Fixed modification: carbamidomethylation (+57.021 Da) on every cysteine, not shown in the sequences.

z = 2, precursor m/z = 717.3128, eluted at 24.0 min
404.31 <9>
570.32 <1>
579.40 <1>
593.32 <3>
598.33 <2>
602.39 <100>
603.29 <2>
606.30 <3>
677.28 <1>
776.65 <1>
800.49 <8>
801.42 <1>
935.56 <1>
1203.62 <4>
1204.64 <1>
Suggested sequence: TEPGSS(fo)AAVSDPCK
Match confidence: 20%
Competing matches: TEPGS(fo)SAAVSDPCK [20%]
The doubt is over which residue is modified.
Explained peaks, taking the likeliest candidate: 404.31 = y3, 593.32 = y12-H2O++, 602.39 = y12++, 606.30 = y5, 800.49 = a9, 1203.62 = y12, 1204.64 = y12 isotope

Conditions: This sample is of Drosophila melanogaster origin. The sample: strain: S2; material: cells, immunoprecipitated gel band. The digestion used trypsin. Data were collected with CID fragmentation on LTQ Orbitrap Elite. Fragment m/z values are accurate only to about 0.5.